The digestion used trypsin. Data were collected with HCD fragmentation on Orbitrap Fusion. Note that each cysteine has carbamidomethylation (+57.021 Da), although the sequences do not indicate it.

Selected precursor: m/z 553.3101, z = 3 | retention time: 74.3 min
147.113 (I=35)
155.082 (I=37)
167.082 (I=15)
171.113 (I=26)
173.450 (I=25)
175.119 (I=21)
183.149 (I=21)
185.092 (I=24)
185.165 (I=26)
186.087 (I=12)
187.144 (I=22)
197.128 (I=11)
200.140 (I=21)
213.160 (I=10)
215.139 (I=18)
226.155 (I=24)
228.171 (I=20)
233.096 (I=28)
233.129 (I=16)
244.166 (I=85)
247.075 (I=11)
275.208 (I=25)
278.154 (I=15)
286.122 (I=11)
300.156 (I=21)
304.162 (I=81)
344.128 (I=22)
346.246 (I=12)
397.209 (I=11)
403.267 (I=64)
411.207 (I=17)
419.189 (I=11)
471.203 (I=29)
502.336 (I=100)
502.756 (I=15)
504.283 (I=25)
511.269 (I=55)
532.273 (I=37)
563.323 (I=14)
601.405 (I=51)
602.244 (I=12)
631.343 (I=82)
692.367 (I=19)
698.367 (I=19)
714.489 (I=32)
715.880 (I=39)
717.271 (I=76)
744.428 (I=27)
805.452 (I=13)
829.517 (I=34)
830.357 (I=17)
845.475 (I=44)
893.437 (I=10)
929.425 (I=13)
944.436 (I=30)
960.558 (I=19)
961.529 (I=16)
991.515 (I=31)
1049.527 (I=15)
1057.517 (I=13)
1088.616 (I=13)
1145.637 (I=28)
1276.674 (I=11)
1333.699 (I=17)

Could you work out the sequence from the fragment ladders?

The precursor ion at m/z 553.3101 carries charge 3+, so its neutral mass is 1656.908 Da.

The y series goes from the C-terminus, and its starting value is water plus a proton (19.018):
y1 147.113: +128.095 = K
y2 275.208: +128.095 = K
y3 346.246: +71.038 = A
y4 403.267: +57.021 = G
y5 502.336: +99.069 = V
y6 601.405: +99.069 = V
y7 714.489: +113.084 = L/I
y8 829.517: +115.028 = D
y9 960.558: +131.041 = M
y 1088.616: +128.058 = possibly Q, or A + G
y 1145.637: +57.021 = G
y 1276.674: +131.037 = M
y 1333.699: +57.025 = G
End of the y ladder to MH+: 324.22 = an unread stretch

We read the b series from the N-terminus, starting from a proton (1.007):
b2 228.171: +227.164 = possibly K + V
b 698.367: +470.196 = an unread stretch
b 944.436: +246.069 = possibly D + M
b 1057.517: +113.081 = L/I

b 228.171 plus y 1333.699 differs from the neutral mass plus two protons by 97.05 = P

That gives <227.164>PGMG<128.058>MDLVVGAKK; these steps do not settle the rest. L is written for L/I.

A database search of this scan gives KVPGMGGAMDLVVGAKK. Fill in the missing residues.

227.164 = KV (calculated 227.163)
128.058 = GA (calculated 128.059)
Its calculated mass is 1656.906 Da, and the precursor gives 1656.908.

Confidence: very strong
Assigned peaks:
147.113 → y1
275.208 → y2
346.246 → y3
403.267 → y4
502.336 → y5
601.405 → y6
714.489 → y7
829.517 → y8
960.558 → y9
1088.616 → y11
1145.637 → y12
1276.674 → y13
1333.699 → y14
715.880 → y15^2
228.171 → b2
698.367 → b8
944.436 → b10
1057.517 → b11
692.367 → b15^2
186.087 → GGA internal
286.122 → PGM internal
471.203 → PGMGGA internal
Apparently also in the isolation window: IGEIEATIMK/2 at m/z 552.80, with b2 171.113, y2 278.154, b3 300.156, y5 563.323, y7 805.452, y9 991.515